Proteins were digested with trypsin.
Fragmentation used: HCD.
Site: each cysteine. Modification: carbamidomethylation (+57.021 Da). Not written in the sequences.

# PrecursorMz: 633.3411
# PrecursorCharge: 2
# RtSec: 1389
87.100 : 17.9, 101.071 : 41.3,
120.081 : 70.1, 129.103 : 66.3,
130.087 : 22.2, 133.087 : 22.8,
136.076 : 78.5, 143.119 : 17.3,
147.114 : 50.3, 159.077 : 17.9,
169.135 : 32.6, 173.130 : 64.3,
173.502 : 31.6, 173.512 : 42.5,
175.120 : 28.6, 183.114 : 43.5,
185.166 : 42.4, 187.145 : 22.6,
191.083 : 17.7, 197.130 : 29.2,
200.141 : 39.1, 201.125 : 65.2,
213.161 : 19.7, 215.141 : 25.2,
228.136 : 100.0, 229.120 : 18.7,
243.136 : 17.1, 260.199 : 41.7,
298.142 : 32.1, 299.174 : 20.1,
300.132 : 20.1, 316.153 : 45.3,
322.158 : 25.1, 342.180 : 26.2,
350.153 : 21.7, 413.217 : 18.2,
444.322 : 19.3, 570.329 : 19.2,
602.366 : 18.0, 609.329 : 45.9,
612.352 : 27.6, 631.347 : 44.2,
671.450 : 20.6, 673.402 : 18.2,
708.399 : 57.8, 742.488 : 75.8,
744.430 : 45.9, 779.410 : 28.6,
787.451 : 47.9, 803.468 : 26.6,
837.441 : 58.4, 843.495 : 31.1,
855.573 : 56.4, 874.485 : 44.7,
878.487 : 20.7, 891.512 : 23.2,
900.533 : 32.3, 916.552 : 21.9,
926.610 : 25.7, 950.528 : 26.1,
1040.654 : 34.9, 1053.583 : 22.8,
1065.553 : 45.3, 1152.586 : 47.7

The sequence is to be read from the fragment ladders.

For precursor m/z 633.3411 and charge 2+: neutral mass 1264.668 Da.

For the y series, read from the C-terminus and start from water plus a proton (19.018):
y1 147.114: +128.096 = K
y2 260.199: +113.085 = L/I
y? 609.329: +349.130 = a gap that could be W + Y
y? 708.399: +99.070 = V
y? 837.441: +129.042 = E
y? 950.528: +113.087 = L/I
y? 1065.553: +115.025 = D
y? 1152.586: +87.033 = S
Subtracting the last y ion from MH+: 113.09 = L/I

b ions read from the N-terminal end; the starting point is a proton (1.007):
b2 201.125: +200.118 = a gap that could be L/I + S, or T + V
b3 316.153: +115.028 = D

So far the sequence reads LSDLEV[349.130]LK, with masses in place of the unread parts. Read L as L or I.

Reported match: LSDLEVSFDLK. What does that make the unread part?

SFD weighs 349.127, for the gap of 349.130.
Total: 1264.655 Da calculated, 1264.668 Da from the precursor.

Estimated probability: 0.99
Matched peaks: 147.114 [y1], 260.199 [y2], 609.329 [y5], 708.399 [y6], 837.441 [y7], 950.528 [y8], 1065.553 [y9], 1152.586 [y10], 201.125 [b2], 316.153 [b3], 129.103 [y1-H2O], 130.087 [y1-NH3], 183.114 [b2-H2O], 298.142 [b3-H2O], 173.130 [a2], 120.081 [imm. F]